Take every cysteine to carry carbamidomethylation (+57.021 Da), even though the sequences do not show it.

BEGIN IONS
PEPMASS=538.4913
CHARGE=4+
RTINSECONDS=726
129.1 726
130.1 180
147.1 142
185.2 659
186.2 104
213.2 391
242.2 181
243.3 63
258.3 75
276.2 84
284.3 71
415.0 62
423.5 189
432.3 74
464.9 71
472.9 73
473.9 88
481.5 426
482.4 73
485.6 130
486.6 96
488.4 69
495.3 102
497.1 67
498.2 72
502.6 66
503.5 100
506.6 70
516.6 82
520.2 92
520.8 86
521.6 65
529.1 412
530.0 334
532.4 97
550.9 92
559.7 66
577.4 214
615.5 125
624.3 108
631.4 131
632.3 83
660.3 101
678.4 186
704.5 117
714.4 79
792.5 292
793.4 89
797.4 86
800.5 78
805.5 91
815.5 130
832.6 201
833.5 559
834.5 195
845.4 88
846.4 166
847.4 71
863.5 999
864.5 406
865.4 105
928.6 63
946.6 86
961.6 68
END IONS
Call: EETKEDTAEETKEPEEEK - secure, 99%
Modifications: none | Chemical formula: C87H139N21O42 | Bond coverage: 6 of 17 | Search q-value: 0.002 | Order not shown by the fragments: E1-K4, E5-T7, E9-E13, P14-E16
Peak annotations: y_1 at 147.1, y_2 at 276.2, y_5 at 631.4, y_10^2+ at 624.3, y_11^2+ at 660.3, y_14^2+ at 832.6, b_4 at 488.4, b_7 at 833.5, y_1-H2O at 129.1, y_2-H2O at 258.3, y_10-H2O^2+ at 615.5, b_6-H2O at 714.4, b_7-H2O at 815.5, b_14-H2O^2+ at 800.5, b_7 13C at 834.5

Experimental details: Sample origin: Exaiptasia diaphana. Sample conditions: material: host tissue fraction (symbionts removed). The peptides come from proteins digested with trypsin. The fragmentation method was HCD, and the measurements were made on Orbitrap Fusion Lumos. Expect fragment mass errors of up to 0.5 m/z.